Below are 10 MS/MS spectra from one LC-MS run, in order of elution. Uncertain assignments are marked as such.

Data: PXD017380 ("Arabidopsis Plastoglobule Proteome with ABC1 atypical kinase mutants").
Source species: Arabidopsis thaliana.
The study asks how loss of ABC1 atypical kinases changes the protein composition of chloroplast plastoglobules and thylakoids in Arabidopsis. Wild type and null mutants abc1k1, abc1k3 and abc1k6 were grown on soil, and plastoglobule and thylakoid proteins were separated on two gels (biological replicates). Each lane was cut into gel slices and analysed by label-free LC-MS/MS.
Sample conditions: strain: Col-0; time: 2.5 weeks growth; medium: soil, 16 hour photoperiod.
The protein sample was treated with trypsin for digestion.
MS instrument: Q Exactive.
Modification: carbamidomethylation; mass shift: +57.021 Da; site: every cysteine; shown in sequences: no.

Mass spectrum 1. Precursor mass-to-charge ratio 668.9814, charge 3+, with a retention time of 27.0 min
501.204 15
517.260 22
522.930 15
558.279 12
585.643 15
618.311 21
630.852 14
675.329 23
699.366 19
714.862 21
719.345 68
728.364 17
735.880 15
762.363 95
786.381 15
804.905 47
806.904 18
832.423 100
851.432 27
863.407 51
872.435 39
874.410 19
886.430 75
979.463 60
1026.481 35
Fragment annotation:
ion	m/z
b7+	832.423
y8+	762.363
b6+	719.345
b8+	979.463
y9+	863.407
y10+	1026.481
y7+	675.329
y5+	517.260
y6+	618.311
Call: K[Methyl]SDICTIM[Oxidation]YTSGTTGDPK
Reliability: outside chance
Competing matches: KSD[Methyl]ICTIM[Oxidation]YTSGTTGDPK (outside chance)
Precursor neutral mass: 2003.922 Da

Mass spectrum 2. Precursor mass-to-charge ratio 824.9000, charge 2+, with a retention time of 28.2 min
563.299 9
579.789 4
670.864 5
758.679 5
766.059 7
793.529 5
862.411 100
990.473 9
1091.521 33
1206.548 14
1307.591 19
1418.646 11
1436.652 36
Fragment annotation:
ion	m/z
y7+	862.411
y12+	1436.652
y9+	1091.521
y11+	1307.591
y10+	1206.548
y12-H2O+	1418.646
y4+	563.299
y8+	990.473
Call: VIETDTQPSDLCTR[Methyl]
Reliability: favoured
Competing matches: VIETDTQPSD[Methyl]LCTR (outside chance)
Precursor neutral mass: 1647.785 Da

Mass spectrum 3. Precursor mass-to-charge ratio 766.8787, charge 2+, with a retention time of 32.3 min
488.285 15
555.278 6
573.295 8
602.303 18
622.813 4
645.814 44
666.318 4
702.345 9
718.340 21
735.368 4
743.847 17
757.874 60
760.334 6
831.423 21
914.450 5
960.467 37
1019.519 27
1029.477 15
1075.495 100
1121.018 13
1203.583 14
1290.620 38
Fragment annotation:
ion	m/z
y9+	1075.495
precursor-H2O++	757.874
y11++	645.814
y11+	1290.620
y8+	960.467
y6+	718.340
y7+	831.423
y10++	602.303
y4+	488.285
y10+	1203.583
b5+	573.295
b5-H2O+	555.278
Call: EISKDEIS[Formyl]DALER
Reliability: probable
Competing matches: none
Modifications: formylation on S8
Monoisotopic mass: 1531.7366 Da
Mass error: +4.1 ppm
Precursor neutral mass: 1531.743 Da

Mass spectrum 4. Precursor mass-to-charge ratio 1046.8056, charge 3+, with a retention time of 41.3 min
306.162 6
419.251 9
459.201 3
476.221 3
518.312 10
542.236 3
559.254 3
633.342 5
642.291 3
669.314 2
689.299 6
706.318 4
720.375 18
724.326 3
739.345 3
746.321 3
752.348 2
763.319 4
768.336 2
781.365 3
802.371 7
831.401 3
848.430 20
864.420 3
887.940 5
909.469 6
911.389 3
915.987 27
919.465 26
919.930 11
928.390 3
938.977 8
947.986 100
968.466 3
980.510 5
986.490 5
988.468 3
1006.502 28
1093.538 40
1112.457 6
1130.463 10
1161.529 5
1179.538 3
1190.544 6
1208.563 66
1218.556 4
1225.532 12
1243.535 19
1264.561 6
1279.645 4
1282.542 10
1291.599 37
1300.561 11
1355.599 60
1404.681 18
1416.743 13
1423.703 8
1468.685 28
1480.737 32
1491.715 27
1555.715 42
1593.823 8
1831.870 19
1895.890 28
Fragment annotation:
ion	m/z
y11+	1208.563
y12+	1355.599
y14+	1555.715
y10+	1093.538
y12-CH4SO+	1291.599
y9+	1006.502
y13+	1468.685
y17+	1895.890
y14-CH4SO+	1491.715
y8+	919.465
y7+	848.430
b11+	1243.535
y17-CH4SO+	1831.870
y13-CH4SO+	1404.681
y6+	720.375
b11-H2O+	1225.532
b12+	1300.561
y16++	919.930
b10+	1130.463
b12-H2O+	1282.542
y4+	518.312
y3+	419.251
y2+	306.162
b10-H2O+	1112.457
y11-H2O+	1190.544
y5+	633.342
y7-NH3+	831.401
b8+	928.390
internal-PWSLM[Oxidation]D	746.321
Call: QMVTTFGM[Dioxidation]SDIGPWSLM[Oxidation]DSSAQSDVIMR
Reliability: uncertain
Competing matches: QM[Dioxidation]VTTFGMSDIGPWSLM[Oxidation]DSSAQSDVIMR (outside chance)
Precursor neutral mass: 3137.395 Da

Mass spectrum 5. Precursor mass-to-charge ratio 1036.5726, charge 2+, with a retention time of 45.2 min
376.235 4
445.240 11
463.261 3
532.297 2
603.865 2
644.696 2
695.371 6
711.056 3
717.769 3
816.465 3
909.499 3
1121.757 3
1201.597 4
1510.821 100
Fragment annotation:
ion	m/z
y13+	1510.821
b4-H2O+	445.240
y6+	695.371
y10+	1201.597
b4+	463.261
y8+	909.499
Call: YIVSVPLVYETLYSGIQK
Reliability: probable
Competing matches: none
Modifications: none
Monoisotopic mass: 2071.1241 Da
Mass error: +3.1 ppm
Precursor neutral mass: 2071.131 Da

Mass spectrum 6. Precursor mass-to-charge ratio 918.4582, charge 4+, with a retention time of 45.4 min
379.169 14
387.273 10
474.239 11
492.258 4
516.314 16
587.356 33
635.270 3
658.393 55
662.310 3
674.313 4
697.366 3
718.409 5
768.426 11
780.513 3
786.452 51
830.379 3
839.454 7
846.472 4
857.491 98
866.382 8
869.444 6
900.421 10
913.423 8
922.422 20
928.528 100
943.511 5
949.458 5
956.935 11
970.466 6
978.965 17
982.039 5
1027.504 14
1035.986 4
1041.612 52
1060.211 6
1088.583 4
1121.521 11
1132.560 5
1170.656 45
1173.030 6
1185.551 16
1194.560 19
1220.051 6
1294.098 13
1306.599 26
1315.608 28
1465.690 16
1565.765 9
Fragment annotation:
ion	m/z
y9+	928.528
y8+	857.491
y6+	658.393
y10+	1041.612
y7+	786.452
y11+	1170.656
y5+	587.356
b26++	1315.608
b26-H2O++	1306.599
b18++	922.422
b24++	1194.560
b19++	978.965
b24-H2O++	1185.551
y4+	516.314
b4+	379.169
b23-NH3++	1121.521
b5-H2O+	474.239
y3+	387.273
b18-H2O++	913.423
Call: GGYTISDDSSGNKPDVILIGTGSELEIAAQAAEVLR with an aluminium ion in place of three protons (+23.958 Da) (unlocalised)
Reliability: uncertain
Competing matches: none
Precursor neutral mass: 3669.804 Da

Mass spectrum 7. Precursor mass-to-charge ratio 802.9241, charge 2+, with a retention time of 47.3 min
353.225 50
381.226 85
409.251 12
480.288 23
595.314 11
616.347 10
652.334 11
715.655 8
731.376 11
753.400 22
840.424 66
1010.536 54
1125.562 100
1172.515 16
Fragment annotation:
ion	m/z
y10+	1125.562
y7+	840.424
y9+	1010.536
b5+	480.288
y6+	753.400
y3+	409.251
b7+	652.334
b6+	595.314
Call: IN[Ammonia-loss]GLVDGISGTWYVK
Reliability: outside chance
Competing matches: none
Precursor neutral mass: 1603.834 Da

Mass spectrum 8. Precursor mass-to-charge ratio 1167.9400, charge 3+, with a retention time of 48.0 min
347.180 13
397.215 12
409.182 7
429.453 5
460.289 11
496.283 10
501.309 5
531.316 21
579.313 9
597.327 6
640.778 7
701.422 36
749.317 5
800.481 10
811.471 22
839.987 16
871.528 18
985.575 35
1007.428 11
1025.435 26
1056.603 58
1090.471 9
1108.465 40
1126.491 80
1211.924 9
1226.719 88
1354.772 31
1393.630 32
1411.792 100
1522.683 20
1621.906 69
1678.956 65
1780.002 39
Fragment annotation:
ion	m/z
y15+	1411.792
y13+	1226.719
b10+	1126.491
y17+	1621.906
y18+	1678.956
y11+	1056.603
b10-H2O+	1108.465
y19+	1780.002
y7+	701.422
y10+	985.575
b13+	1393.630
y14+	1354.772
b9+	1025.435
y17++	811.471
y5+	531.316
b14+	1522.683
y9+	871.528
y18++	839.987
b9-H2O+	1007.428
y8+	800.481
b4+	409.182
b12++	640.778
internal-PGIEVT	597.327
b7+	749.317
Call: TP[Oxidation]GHPENFETPGIEVTTGPLGQGIANAVGLALAEK
Reliability: favoured
Competing matches: TPGH[Oxidation]PENFETPGIEVTTGPLGQGIANAVGLALAEK (outside chance)
Precursor neutral mass: 3500.798 Da

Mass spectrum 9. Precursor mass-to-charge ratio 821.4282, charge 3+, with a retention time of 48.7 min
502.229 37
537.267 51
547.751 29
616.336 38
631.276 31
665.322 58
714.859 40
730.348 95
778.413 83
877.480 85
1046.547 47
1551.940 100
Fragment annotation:
ion	m/z
b6+	730.348
y7+	877.480
y6+	778.413
y5+	665.322
y4+	537.267
b4+	502.229
b5+	631.276
Call: E[Methyl]VVCEVVEGDITQLVIQFQDK
Reliability: outside chance
Competing matches: EVVCE[Methyl]VVEGDITQLVIQFQDK (outside chance)
Precursor neutral mass: 2461.263 Da

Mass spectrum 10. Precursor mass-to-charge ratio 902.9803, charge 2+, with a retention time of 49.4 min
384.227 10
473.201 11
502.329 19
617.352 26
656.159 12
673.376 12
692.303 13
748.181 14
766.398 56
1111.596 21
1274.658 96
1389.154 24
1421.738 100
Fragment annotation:
ion	m/z
y11+	1421.738
y10+	1274.658
y12-H2O++	766.398
y5+	617.352
y9+	1111.596
y4+	502.329
b8-NH3++	473.201
b4+	384.227
Call: VGVQFYH[Oxidation]DLIDELLK
Reliability: outside chance
Competing matches: none
Precursor neutral mass: 1803.946 Da